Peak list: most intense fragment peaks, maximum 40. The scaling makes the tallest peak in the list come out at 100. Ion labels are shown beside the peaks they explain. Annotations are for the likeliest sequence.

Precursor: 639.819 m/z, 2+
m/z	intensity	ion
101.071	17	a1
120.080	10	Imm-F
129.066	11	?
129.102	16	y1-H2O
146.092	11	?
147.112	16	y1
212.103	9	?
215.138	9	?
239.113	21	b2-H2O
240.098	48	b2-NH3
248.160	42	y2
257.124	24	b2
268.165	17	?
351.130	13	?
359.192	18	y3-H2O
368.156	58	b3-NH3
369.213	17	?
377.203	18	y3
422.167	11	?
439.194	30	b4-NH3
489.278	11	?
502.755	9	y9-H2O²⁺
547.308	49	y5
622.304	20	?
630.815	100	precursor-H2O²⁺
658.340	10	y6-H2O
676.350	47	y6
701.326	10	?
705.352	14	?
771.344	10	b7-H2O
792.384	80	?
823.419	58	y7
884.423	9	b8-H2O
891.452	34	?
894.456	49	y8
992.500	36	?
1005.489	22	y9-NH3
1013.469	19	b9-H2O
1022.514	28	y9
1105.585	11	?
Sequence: QQQAFEGLETK - 0.99
Mods: none
Share of listed intensity explained: 70%
Observed mass: 1277.623 Da
Residues whose order the peaks leave open: G7-L8
Probably mixed in: ATLTVSTDNVTR, charge 2, m/z 639.34; its peaks: y4 489.278, y6 705.352, y7 792.384, y8 891.452, y9 992.500, y10 1105.585

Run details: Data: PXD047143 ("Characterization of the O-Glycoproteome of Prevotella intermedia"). In terms of species, the sample is from Prevotella intermedia ATCC 25611 = DSM 20706. Conditions of this sample: strain: ATCC 25611. Digest: trypsin. Instrument | Orbitrap Fusion Lumos.